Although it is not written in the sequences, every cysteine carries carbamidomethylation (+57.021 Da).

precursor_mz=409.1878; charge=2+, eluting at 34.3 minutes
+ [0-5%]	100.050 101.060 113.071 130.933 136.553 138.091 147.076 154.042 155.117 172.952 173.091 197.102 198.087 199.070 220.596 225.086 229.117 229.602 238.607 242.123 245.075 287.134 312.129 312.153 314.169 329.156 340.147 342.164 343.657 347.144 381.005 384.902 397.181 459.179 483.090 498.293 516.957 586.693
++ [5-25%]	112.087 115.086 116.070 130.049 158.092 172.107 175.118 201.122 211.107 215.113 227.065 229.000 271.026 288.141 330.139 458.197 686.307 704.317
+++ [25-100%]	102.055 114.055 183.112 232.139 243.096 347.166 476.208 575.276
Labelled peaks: 175.118 -> y1 | 232.139 -> y2 | 347.166 -> y3 | 476.208 -> y4 | 238.607 -> y4^2 | 575.276 -> y5 | 288.141 -> y5^2 | 704.317 -> y6 | 114.055 -> b1 | 243.096 -> b2 | 342.164 -> b3 | 158.092 -> y1-17 | 215.113 -> y2-17 | 329.156 -> y3-18 | 330.139 -> y3-17 | 458.197 -> y4-18 | 459.179 -> y4-17 | 229.602 -> y4-18^2 | 686.307 -> y6-18 | 343.657 -> y6-18^2 | 225.086 -> b2-18 | 314.169 -> a3 | 201.122 -> internal EV-28 | 211.107 -> internal EV-18 | 227.065 -> internal ED-18 | 229.117 -> internal EV | 245.075 -> internal ED | 102.055 -> immonium E | 112.087 -> immonium R-17
Candidate sequences:
1. (+42.01)-AEVEDGR (0.99)
Molecular formula: C32H52N10O15
Precursor mass error: -0.4 ppm
Bonds covered: 6 of 6
Source protein: Bm5950, isoform a (Bm5950, A0A0J9XPZ5)
Position in protein: 2-8
Organism: Brugia malayi
Observed mass: 816.361 Da
Order taken from the database: none

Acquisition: Sampled organism(s): Brugia malayi. Experimental condition: material: whole worms; time: adult male; treatment: PNGase F deglycosylation in 18O water; extract: total tryptic peptides (no enrichment). Protease: trypsin. Measurements were performed with Q Exactive as the instrument.